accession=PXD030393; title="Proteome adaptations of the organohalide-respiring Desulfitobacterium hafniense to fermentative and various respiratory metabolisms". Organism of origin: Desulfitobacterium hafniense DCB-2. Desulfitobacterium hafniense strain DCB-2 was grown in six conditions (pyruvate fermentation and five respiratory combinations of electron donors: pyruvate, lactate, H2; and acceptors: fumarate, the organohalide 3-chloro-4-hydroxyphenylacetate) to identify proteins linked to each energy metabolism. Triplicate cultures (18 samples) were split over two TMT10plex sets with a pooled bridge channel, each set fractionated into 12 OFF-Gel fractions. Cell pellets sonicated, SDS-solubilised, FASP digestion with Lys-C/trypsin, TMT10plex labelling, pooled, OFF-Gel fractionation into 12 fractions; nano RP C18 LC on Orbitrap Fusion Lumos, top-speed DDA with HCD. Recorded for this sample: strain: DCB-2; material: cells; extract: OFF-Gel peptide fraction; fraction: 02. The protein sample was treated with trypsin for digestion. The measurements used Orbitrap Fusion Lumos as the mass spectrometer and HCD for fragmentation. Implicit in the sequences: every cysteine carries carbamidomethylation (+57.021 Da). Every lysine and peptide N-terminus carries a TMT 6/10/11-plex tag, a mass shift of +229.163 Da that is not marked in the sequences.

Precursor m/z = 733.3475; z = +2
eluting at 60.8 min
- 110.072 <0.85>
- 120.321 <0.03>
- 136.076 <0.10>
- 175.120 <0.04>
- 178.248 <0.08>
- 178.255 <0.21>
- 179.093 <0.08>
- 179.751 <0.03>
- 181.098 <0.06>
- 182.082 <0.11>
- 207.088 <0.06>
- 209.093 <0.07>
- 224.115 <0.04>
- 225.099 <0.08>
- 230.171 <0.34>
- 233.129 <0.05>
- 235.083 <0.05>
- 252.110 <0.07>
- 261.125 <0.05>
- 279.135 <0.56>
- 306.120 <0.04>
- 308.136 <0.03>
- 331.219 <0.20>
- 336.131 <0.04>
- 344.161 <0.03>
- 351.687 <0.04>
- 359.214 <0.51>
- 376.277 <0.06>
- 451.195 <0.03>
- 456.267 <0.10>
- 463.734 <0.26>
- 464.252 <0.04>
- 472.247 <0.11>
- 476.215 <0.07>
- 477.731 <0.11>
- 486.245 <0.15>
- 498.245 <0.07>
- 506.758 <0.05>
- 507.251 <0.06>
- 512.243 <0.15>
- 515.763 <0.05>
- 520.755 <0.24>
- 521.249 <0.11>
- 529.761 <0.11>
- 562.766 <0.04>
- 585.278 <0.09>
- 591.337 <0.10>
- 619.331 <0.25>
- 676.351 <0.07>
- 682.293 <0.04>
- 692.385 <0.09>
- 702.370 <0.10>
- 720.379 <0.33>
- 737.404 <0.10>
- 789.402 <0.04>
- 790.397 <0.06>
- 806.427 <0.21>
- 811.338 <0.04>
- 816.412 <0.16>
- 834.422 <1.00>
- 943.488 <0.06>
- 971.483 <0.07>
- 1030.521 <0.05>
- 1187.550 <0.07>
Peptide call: EPYTNHSEPY
Estimated confidence: 0.99
Mods: only the fixed ones | Elemental formula: C63[13C]4H93N14[15N]O22 | Theoretical neutral mass: 1464.6724 Da | Error: +5.5 ppm | Backbone bonds with an ion: 9 of 9 | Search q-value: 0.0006 | Source protein: SMC domain protein (Dhaf_0103, B8FY67) | Position in protein: 124-133 | Species: Desulfitobacterium hafniense | Precursor neutral mass: 1464.680 Da | Stretches of unproven order: none
Assignments:
  110.072 imm H
  136.076 imm Y
  182.082 y1
  207.088 int. HS-H2O
  224.115 int. NH-CO
  225.099 int. HS
  230.171 intact tag
  252.110 int. NH
  261.125 y2-H2O
  279.135 y2
  331.219 a1
  359.214 b1
  451.195 int. HSEP
  456.267 b2
  476.215 int. PYTN
  477.731 b6-NH3^2+
  486.245 b6^2+
  520.755 b7-H2O^2+
  521.249 b7-NH3^2+
  529.761 b7^2+
  585.278 b8-H2O^2+
  591.337 a3
  619.331 b3
  692.385 a4
  702.370 b4-H2O
  720.379 b4
  806.427 a5
  816.412 b5-H2O
  834.422 b5
  943.488 a6
  971.483 b6
  1187.550 b8